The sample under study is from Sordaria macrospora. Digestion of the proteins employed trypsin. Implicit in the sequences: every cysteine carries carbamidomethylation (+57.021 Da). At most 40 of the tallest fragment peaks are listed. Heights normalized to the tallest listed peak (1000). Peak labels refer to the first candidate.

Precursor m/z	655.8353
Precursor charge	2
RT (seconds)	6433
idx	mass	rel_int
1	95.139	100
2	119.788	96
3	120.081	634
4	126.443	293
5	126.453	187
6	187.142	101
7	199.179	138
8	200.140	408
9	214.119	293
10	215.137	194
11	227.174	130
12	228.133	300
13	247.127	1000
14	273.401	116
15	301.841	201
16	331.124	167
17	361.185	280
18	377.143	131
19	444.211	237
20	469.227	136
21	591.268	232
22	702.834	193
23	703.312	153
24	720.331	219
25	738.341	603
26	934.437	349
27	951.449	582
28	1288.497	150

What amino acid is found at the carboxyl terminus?
The residue is aspartate (D).

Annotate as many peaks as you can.
y2 +LD = 247.127; b2 +LT = 215.137; b4 +ND = 444.211; b5 +F = 591.268; b6 +F = 738.341; b8 +VN = 951.449; b6-H2O = 720.331; a2 = 187.142; LL-CO internal = 199.179; NL-CO internal = 200.140; VN internal = 214.119; LL internal = 227.174; NL internal = 228.133; TND internal = 331.124; FVN internal = 361.185; NDF internal = 377.143; imm F = 120.081

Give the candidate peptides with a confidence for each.
1) LTNDFFVNLLD (very strong, 99%)